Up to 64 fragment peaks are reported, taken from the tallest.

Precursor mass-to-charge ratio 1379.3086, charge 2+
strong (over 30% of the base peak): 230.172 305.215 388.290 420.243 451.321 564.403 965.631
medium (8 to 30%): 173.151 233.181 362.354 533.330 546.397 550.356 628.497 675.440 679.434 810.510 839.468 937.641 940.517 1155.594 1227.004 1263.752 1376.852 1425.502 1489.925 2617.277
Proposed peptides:
1. [+304.2071]-DLK[+304.2071]PSNLLLNTTC[+57.0215]DLK[+304.2071] (50%)
2. [+304.2071]-DLK[+304.2071]PSNLLINTTC[+57.0215]DLK[+304.2071] (50%)
Peak annotations for the leading candidate: 305.215: tag ion | 420.243: b1 | 451.321: y1 | 533.330: b2 | 546.397: y2-H2O | 564.403: y2 | 679.434: y3 | 839.468: y4 | 937.641: a3 | 940.517: y5 | 965.631: b3 | 1155.594: y7 | 1263.752: b6 | 1376.852: b7 | 1489.925: b8

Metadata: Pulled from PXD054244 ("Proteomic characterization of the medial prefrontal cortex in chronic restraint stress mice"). Sample: Mus musculus. Experimental condition: material: medial prefrontal cortex. enzyme=trypsin. MS/MS acquired on Orbitrap Fusion Lumos.